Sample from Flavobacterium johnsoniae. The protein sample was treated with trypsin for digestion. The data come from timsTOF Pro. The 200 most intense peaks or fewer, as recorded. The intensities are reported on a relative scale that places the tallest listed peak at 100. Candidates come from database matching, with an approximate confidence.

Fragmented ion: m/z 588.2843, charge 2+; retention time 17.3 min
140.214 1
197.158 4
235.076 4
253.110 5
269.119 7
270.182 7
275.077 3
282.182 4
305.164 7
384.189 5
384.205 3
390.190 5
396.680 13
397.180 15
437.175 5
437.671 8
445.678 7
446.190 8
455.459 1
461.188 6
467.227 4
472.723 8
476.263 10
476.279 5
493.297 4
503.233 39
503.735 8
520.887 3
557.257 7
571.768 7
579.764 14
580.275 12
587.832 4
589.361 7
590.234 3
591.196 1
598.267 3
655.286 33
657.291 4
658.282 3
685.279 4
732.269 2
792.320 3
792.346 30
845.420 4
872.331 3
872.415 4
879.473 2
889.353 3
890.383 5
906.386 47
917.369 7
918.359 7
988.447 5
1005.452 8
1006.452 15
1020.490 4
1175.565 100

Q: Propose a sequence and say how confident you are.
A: GIVNHGMYER
Conf.: secure, 99%
Could also be: none close

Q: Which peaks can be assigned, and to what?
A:
m/z 467.227: y3
m/z 598.267: y4
m/z 655.286: y5
m/z 792.346: y6
m/z 396.680: y6^2
m/z 906.386: y7
m/z 1005.452: y8
m/z 503.233: y8^2
m/z 270.182: b3
m/z 872.415: b8
m/z 889.353: y7-NH3
m/z 988.447: y8-NH3
m/z 579.764: precursor-NH3^2
m/z 1175.565: precursor
m/z 503.735: y8^2 M+1

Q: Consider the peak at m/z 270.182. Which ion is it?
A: m/z 270.182: b3, the first 3 residues (GIV), charge 1+.